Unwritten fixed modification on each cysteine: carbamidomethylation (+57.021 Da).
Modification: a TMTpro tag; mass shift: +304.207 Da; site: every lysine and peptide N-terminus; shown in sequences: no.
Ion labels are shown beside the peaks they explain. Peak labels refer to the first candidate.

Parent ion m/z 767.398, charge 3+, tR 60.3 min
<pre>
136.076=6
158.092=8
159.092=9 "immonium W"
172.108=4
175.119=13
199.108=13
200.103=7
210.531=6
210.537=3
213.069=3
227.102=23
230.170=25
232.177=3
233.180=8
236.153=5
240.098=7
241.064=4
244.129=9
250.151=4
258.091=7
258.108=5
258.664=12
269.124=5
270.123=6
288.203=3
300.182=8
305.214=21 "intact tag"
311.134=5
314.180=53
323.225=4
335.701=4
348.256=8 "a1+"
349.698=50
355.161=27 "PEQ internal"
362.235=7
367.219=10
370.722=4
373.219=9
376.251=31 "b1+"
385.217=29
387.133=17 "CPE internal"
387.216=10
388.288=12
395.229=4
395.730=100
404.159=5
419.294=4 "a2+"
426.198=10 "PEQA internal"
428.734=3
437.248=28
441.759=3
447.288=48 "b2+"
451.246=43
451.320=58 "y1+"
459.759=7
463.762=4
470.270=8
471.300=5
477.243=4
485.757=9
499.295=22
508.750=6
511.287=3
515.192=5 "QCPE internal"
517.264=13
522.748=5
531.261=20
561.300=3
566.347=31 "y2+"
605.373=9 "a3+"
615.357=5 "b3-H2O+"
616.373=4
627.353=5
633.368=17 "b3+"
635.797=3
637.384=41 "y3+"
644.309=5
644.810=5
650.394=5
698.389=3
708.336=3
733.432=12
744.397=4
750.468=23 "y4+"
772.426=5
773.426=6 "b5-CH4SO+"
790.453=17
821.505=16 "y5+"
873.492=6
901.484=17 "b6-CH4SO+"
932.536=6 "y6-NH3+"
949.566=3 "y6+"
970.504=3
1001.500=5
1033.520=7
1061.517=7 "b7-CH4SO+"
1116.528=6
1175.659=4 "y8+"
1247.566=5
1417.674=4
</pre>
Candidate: AAWM(ox)GQCPEQALADK (prob. 90%)
Theoretical neutral mass: 2299.1586 Da
Bond coverage: 10 of 14
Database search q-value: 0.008
Observed mass: 2299.172 Da
Order not shown by the fragments: M4-C7, P8-E9
Likely also present: GHQAALGLMDEQEQAQLR [z=3] - 175.12: y1+, 288.20: y2+, 499.30: b2+, 627.35: b3+, 698.39: b4+, 744.40: y6+, 1001.50: y8+, 1116.53: y9+, 1247.57: y10+, 1417.67: y12+

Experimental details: The sample analysed here came from Rattus norvegicus. Sample details: strain: Wistar (RjHan:WI), male; material: liver; fraction: 2. The digestion used trypsin. Measured on Q Exactive HF (HCD).